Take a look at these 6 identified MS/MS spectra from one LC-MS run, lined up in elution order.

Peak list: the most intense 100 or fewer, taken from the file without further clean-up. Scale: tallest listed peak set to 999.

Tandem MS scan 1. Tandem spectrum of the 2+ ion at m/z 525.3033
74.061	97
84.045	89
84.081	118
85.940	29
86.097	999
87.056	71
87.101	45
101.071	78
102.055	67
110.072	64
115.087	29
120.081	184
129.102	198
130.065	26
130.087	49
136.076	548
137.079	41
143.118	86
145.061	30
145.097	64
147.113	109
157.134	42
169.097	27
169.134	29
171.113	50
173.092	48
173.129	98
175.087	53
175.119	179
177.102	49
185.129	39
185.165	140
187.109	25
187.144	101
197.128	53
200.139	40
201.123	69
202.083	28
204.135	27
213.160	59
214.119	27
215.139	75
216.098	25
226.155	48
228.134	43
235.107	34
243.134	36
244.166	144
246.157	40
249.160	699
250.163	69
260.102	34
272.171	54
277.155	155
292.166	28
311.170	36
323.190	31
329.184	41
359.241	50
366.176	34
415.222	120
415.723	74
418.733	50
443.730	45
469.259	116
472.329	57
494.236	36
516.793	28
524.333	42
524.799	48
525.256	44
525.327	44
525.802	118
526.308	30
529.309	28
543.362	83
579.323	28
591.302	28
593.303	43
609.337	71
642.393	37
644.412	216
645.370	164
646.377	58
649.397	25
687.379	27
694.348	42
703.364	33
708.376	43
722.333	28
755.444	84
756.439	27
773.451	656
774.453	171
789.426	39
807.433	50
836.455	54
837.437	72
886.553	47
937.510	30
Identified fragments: 175.119 y1 +R | 246.157 y2 +A | 359.241 y3 +L | 472.329 y4 +I | 543.362 y5 +A | 644.412 y6 +T | 773.451 y7 +E | 277.155 b2 +YI | 755.444 y7-H2O | 249.160 a2 | 516.793 precursor-NH3²⁺ | 145.097 int(TA-CO) | 157.134 int(AI-CO) | 173.092 int(TA) | 185.129 int(AI) | 215.139 int(IE-CO) | 243.134 int(IE) | 415.222 int(IETA) | 74.061 imm. T | 84.045 imm. E-H2O | 86.097 imm. L/I | 102.055 imm. E | 136.076 imm. Y | 87.101 imm. L/I iso1 | 137.079 imm. Y iso1 | 250.163 a2 iso1 | 774.453 y7 iso1
Candidates:
  YIETAILAR 99%
Observed mass: 1048.592 Da

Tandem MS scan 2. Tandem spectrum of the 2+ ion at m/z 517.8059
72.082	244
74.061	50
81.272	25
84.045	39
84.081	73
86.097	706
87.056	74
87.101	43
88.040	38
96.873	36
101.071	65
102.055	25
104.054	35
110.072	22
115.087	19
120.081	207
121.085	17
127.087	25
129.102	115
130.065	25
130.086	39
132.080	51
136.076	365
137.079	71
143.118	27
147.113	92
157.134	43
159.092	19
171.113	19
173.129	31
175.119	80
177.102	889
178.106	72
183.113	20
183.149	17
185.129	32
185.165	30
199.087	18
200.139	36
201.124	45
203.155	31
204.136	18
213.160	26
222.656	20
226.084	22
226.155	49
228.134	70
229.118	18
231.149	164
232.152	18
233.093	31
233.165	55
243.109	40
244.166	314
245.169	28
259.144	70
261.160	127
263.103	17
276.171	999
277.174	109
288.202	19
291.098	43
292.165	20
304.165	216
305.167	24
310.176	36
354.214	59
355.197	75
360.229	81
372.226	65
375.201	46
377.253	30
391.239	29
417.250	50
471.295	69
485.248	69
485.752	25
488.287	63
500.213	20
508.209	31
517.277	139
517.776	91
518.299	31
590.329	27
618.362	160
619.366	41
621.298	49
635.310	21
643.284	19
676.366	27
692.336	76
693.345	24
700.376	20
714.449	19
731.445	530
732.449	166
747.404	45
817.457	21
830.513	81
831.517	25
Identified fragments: 147.113 y1 +K | 244.166 y2 +P | 372.226 y3 +Q | 471.295 y4 +V | 618.362 y5 +F | 731.445 y6 +L | 830.513 y7 +V | 304.165 b2 +[Carbamidomethyl]-FV | 417.250 b3 +L | 129.102 y1-H2O | 130.086 y1-NH3 | 226.155 y2-H2O | 354.214 y3-H2O | 355.197 y3-NH3 | 177.102 a1 | 276.171 a2 | 185.165 int(VL-CO) | 200.139 int(VQ-CO) | 213.160 int(VL) | 228.134 int(VQ) | 233.165 int(LF-CO) | 261.160 int(LF) | 360.229 int(VLF) | 375.201 int(FVQ) | 488.287 int(LFVQ) | 72.082 imm. V | 84.045 imm. Q-NH3 | 84.081 imm. K-NH3 | 86.097 imm. L/I | 101.071 imm. Q | 120.081 imm. F | 87.101 imm. L/I iso1 | 121.085 imm. F iso1 | 178.106 a1 iso1 | 245.169 y2 iso1 | 277.174 a2 iso1 | 305.167 b2 iso1 | 619.366 y5 iso1 | 732.449 y6 iso1 | 831.517 y7 iso1
Candidates:
  [Carbamidomethyl]-FVLFVQPK 85%
Observed mass: 1033.597 Da

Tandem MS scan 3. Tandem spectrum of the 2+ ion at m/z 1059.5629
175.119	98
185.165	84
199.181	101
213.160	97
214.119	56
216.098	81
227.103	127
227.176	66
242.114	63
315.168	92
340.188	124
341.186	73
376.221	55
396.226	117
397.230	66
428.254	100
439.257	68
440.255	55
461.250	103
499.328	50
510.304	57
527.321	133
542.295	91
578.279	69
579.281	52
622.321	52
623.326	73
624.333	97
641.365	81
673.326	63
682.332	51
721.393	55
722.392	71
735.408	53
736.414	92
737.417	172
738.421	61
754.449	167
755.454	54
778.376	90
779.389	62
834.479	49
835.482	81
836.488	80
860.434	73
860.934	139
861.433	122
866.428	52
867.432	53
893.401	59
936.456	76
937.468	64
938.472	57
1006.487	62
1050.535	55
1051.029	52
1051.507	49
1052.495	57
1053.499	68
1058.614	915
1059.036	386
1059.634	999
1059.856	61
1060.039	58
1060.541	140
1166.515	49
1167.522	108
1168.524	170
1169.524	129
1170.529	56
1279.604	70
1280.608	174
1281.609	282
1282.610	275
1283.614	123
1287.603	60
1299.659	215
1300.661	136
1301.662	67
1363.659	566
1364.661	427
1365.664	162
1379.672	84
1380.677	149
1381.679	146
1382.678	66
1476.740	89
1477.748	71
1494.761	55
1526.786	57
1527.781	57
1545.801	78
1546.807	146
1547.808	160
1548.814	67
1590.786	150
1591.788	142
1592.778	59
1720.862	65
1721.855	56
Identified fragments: 461.250 y3 +WQK | 778.376 y6 +STE | 893.401 y7 +D | 1006.487 y8 +L | 1363.659 y11 +PLM[Oxidation] | 682.332 y11²⁺ | 1476.740 y12 +L | 1590.786 y13 +N | 213.160 b2 +LV | 428.254 b4 +TN | 527.321 b5 +V | 641.365 b6 +N | 754.449 b7 +L | 673.326 y5-H2O | 1299.659 y11-CH4SO | 1526.786 y13-CH4SO | 624.333 b6-NH3 | 737.417 b7-NH3 | 834.479 b8-NH3 | 185.165 a2 | 499.328 a5 | 1050.535 precursor-NH3²⁺ | 315.168 int(VTN) | 738.421 b7-NH3 iso1 | 755.454 b7 iso1 | 835.482 b8-NH3 iso1 | 836.488 b8-NH3 iso2 | 1051.029 precursor-NH3²⁺ iso1 | 1300.661 y11-CH4SO iso1 | 1301.662 y11-CH4SO iso2 | 1364.661 y11 iso1 | 1365.664 y11 iso2 | 1477.748 y12 iso1 | 1527.781 y13-CH4SO iso1 | 1591.788 y13 iso1 | 1592.778 y13 iso2
Candidates:
  LVTNVNLPLM[Oxidation]LDSTEWQK isolated at M+1 90%
Observed mass: 2117.111 Da (M+1 peak)

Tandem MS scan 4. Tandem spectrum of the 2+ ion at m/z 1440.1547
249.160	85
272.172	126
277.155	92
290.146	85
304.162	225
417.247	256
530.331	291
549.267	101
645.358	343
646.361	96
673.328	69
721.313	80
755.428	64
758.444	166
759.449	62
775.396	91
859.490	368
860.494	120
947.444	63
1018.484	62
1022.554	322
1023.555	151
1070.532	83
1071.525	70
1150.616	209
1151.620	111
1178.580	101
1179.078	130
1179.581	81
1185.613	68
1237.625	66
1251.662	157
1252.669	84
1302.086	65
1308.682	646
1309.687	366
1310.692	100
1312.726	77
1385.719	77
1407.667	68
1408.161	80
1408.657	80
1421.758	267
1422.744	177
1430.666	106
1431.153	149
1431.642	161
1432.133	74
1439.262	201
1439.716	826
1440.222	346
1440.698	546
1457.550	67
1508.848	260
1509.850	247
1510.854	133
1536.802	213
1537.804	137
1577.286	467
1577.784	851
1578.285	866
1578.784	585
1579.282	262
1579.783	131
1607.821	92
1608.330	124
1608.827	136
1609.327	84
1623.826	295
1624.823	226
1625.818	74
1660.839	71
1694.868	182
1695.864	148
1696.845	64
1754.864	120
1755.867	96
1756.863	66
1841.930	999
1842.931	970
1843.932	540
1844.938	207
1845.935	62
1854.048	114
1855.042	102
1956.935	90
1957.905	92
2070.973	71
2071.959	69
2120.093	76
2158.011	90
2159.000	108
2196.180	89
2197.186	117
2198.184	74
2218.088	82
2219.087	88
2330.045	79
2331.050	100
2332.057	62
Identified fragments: 304.162 y2 +ER | 417.247 y3 +L | 530.331 y4 +L | 645.358 y5 +D | 758.444 y6 +L | 859.490 y7 +T | 1022.554 y8 +Y | 1150.616 y9 +Q | 1251.662 y10 +T | 1308.682 y11 +G | 1421.758 y12 +L | 1536.802 y13 +D | 1623.826 y14 +S | 1694.868 y15 +A | 1956.935 y17 +DM[Oxidation] | 2070.973 y18 +N | 2158.011 y19 +S | 2330.045 y21 +GD | 277.155 b2 +LY | 549.267 b5 +SNA | 721.313 b7 +GD | 1457.550 b14 | 249.160 a2 | 1407.667 precursor-CH4SO²⁺ | 1430.666 precursor-H2O²⁺ | 646.361 y5 iso1 | 759.449 y6 iso1 | 860.494 y7 iso1 | 1023.555 y8 iso1 | 1151.620 y9 iso1 | 1252.669 y10 iso1 | 1309.687 y11 iso1 | 1310.692 y11 iso2 | 1408.161 precursor-CH4SO²⁺ iso1 | 1408.657 precursor-CH4SO²⁺ iso2 | 1537.804 y13 iso1 | 1624.823 y14 iso1 | 1625.818 y14 iso2 | 1695.864 y15 iso1 | 2071.959 y18 iso1 | 2159.000 y19 iso1 | 2331.050 y21 iso1 | 2332.057 y21 iso2
Candidates:
  LYSNAGDSNDM[Oxidation]ASDLGTQYTLDLLER isolated at M+1 99%
Observed mass: 2878.295 Da (M+1 peak)

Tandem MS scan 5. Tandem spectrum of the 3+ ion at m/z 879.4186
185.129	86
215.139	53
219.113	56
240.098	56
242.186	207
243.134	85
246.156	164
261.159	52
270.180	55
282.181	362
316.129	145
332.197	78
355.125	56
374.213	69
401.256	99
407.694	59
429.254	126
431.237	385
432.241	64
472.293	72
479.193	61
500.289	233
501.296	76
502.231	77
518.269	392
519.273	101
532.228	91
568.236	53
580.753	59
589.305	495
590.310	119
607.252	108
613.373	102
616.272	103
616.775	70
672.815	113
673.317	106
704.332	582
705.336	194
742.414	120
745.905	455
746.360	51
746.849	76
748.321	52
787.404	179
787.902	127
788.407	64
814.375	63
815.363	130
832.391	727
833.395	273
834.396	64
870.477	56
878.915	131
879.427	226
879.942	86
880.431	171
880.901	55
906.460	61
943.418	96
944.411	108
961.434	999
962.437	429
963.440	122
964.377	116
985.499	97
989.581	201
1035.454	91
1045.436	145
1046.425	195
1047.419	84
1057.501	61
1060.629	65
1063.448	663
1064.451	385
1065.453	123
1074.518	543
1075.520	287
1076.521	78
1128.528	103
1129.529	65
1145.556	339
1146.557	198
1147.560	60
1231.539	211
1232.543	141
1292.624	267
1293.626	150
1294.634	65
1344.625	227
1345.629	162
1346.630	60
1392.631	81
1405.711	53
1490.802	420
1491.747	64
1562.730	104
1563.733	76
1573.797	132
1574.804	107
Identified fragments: 246.156 y2 +AR | 374.213 y3 +Q | 431.237 y4 +G | 518.269 y5 +S | 589.305 y6 +A | 704.332 y7 +D | 832.391 y8 +Q | 961.434 y9 +E | 1074.518 y10 +I | 1145.556 y11 +A | 1292.624 y12 +F | 1405.711 y13 +L | 1573.797 y15 +PA | 787.404 y15²⁺ | 316.129 b2 +WE | 479.193 b3 +Y | 607.252 b4 +Q | 964.377 b8 | 1063.448 b9 +V | 1231.539 b11 +PA | 1344.625 b12 +L | 1562.730 b14 +FA | 814.375 y8-H2O | 815.363 y8-NH3 | 407.694 y8-H2O²⁺ | 943.418 y9-H2O | 944.411 y9-NH3 | 1057.501 y10-NH3 | 1128.528 y11-NH3 | 1045.436 b9-H2O | 1046.425 b9-NH3 | 1035.454 a9 | 185.129 int(AL) | 215.139 int(IE-CO) | 219.113 int(FA) | 243.134 int(IE) | 261.159 int(LF) | 282.181 int(PAL) | 332.197 int(ALF) | 500.289 int(PALFA) | 613.373 int(PALFAI) | 432.241 y4 iso1 | 501.296 int(PALFA) iso1 | 519.273 y5 iso1 | 590.310 y6 iso1 | 705.336 y7 iso1 | 787.902 y15²⁺ iso1 | 788.407 y15²⁺ iso2 | 833.395 y8 iso1 | 834.396 y8 iso2 | 962.437 y9 iso1 | 963.440 y9 iso2 | 1047.419 b9-NH3 iso1 | 1064.451 b9 iso1 | 1065.453 b9 iso2 | 1075.520 y10 iso1 | 1076.521 y10 iso2 | 1129.529 y11-NH3 iso1 | 1146.557 y11 iso1 | 1147.560 y11 iso2 | 1232.543 b11 iso1 | 1293.626 y12 iso1 | 1294.634 y12 iso2 | 1345.629 b12 iso1 | 1346.630 b12 iso2 | 1563.733 b14 iso1 | 1574.804 y15 iso1
Candidates:
  WEYQN[Deamidated]GQGVPALFAIEQDASGQAR 95%
Observed mass: 2635.234 Da

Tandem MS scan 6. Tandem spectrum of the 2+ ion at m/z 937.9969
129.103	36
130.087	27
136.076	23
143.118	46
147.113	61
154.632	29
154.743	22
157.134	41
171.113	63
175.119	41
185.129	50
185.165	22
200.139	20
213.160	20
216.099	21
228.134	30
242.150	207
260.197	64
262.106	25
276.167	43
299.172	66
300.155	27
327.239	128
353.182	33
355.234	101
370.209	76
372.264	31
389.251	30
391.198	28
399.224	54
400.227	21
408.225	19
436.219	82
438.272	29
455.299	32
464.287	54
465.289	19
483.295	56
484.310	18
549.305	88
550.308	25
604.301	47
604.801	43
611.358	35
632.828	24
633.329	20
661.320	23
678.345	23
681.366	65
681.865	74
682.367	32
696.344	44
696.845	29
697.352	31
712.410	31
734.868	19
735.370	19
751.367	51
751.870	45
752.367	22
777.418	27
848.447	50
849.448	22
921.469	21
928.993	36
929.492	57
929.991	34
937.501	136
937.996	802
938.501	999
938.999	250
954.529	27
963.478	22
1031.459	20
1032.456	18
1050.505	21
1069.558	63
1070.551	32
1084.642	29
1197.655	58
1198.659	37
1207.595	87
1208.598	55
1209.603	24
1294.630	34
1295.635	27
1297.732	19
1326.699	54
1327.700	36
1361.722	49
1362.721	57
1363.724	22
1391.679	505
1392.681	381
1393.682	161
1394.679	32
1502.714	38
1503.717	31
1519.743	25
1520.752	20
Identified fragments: 175.119 y1 +R | 276.167 y2 +T | 389.251 y3 +I | 848.447 y6 +C[Carbamidomethyl]WL | 963.478 y7 +D | 1207.595 y9 +PF | 604.301 y9²⁺ | 1294.630 y10 +S | 1391.679 y11 +P | 696.344 y11²⁺ | 1519.743 y12 +Q | 185.129 b2 +AL | 242.150 b3 +G | 355.234 b4 +L | 483.295 b5 +Q | 1502.714 y12-NH3 | 751.367 y12-H2O²⁺ | 157.134 a2 | 327.239 a4 | 455.299 a5 | 299.172 int(GLQ) | 604.801 y9²⁺ iso1 | 696.845 y11²⁺ iso1 | 697.352 y11²⁺ iso2 | 751.870 y12-H2O²⁺ iso1 | 752.367 y12-H2O²⁺ iso2 | 849.448 y6 iso1 | 1208.598 y9 iso1 | 1209.603 y9 iso2 | 1295.635 y10 iso1 | 1392.681 y11 iso1 | 1393.682 y11 iso2 | 1394.679 y11 iso3 | 1503.717 y12-NH3 iso1 | 1520.752 y12 iso1
Candidates:
  ALGLQPSPFDC[Carbamidomethyl]WLITR isolated at M+1 90%
Observed mass: 1873.979 Da (M+1 peak)

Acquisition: The sample: organism: Synechococcus; treatment: cyanophage infection. The proteins had been digested by trypsin. Mass spectrometer Q Exactive, fragmentation HCD.